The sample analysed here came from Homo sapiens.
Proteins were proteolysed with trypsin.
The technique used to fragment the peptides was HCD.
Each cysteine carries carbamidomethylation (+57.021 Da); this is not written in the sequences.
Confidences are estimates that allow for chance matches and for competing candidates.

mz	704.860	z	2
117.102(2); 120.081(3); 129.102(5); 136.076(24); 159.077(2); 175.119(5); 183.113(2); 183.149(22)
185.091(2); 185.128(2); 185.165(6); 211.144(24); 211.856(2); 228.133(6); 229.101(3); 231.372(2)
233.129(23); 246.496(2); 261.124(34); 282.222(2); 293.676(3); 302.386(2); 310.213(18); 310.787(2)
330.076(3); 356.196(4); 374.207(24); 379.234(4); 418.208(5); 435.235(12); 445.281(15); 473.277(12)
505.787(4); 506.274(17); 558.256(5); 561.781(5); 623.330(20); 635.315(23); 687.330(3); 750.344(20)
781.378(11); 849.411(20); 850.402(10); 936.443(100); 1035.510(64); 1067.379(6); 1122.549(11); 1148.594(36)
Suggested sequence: YPLVSVN(deam)EAPYR - almost certain
PTMs: deamidation on N7
Backbone bonds with an ion: 10 of 11
Measured neutral mass: 1407.705 Da
Ions assigned: {"175.119": "y(1)", "435.235": "y(3)", "506.274": "y(4)", "635.315": "y(5)", "750.344": "y(6)", "849.411": "y(7)", "936.443": "y(8)", "1035.510": "y(9)", "1148.594": "y(10)", "623.330": "y(11) 2+", "261.124": "b(2)", "374.207": "b(3)", "473.277": "b(4)", "418.208": "y(3)-NH3", "356.196": "b(3)-H2O", "233.129": "a(2)", "445.281": "a(4)", "183.149": "internal-PL-CO", "211.144": "internal-PL", "310.213": "internal-PLV", "136.076": "Imm-Y"}